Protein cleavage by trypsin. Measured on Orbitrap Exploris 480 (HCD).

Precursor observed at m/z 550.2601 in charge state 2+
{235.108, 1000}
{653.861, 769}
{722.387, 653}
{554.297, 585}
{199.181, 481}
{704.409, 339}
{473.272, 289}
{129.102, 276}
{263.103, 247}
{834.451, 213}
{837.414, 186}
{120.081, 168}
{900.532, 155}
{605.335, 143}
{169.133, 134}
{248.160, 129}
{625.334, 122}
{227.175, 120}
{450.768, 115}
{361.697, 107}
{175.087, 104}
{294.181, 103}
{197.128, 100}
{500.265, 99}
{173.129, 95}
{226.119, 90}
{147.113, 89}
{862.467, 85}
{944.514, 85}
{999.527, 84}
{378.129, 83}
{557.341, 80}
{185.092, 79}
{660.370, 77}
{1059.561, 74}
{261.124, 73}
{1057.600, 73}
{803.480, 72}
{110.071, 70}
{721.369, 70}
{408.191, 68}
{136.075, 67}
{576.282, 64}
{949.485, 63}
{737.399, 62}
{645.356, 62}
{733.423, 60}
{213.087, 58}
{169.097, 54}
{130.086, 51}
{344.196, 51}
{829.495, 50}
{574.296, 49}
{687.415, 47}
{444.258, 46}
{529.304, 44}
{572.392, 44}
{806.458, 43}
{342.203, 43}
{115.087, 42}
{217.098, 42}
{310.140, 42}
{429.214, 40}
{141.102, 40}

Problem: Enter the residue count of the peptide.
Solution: 9 residues in total.

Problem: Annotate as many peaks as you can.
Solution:
mz,ion
147.11,y1
294.18,y2
554.30,y4
625.33,y5
722.39,y6
361.70,y6++
837.41,y7
263.10,b2
378.13,b3
129.10,y1-H2O
130.09,y1-NH3
235.11,a2
408.19,int(PYF)
429.21,int(PAPY)
576.28,int(PAPYF)
120.08,immonium F
136.08,immonium Y

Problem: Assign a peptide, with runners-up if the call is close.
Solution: DFDPAPYFK
Probability correct: 99%
Another precursor seems to contribute: LLDPPLHEFLPQTK/3 at m/z 549.98, with b2 227.18, y2 248.16, b3 342.20, y4 473.27, y6 733.42, y7 862.47, y8 999.53